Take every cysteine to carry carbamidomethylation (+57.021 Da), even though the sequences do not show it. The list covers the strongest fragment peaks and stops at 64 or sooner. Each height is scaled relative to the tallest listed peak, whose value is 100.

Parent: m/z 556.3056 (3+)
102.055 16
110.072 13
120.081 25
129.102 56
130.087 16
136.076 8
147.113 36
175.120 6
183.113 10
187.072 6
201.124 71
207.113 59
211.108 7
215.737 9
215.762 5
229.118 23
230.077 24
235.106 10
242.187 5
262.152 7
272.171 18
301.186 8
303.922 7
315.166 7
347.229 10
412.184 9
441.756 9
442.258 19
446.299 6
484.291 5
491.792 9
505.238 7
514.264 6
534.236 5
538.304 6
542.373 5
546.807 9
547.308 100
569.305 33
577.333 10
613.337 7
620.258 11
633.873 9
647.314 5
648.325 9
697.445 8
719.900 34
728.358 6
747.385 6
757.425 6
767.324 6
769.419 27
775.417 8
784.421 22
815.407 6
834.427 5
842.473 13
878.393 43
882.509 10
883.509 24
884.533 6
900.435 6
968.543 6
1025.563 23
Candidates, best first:
#1 VEGDLKGPDVDIKGPK - almost certain, 99%
Molecular formula: C73H123N19O25; Monoisotopic mass: 1665.8938 Da; Backbone bonds with an ion: 8 of 15; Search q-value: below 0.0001; Observed mass: 1665.895 Da
Peak assignments: 102.06 [Imm-E], 129.10 [y1-18], 130.09 [y1-17], 147.11 [y1], 201.12 [a2], 211.11 [b2-18], 229.12 [b2], 301.19 [y3], 577.33 [y11^2+], 633.87 [y12^2+], 719.90 [y14^2+], 775.42 [y15-18^2+], 784.42 [y15^2+], 968.54 [y9], 1025.56 [y10]

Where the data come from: Material from Mus musculus was analysed. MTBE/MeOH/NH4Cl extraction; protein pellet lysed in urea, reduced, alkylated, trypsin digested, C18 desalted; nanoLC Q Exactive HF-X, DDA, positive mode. For digestion, trypsin was used. Run on Q Exactive HF-X, fragmented with HCD.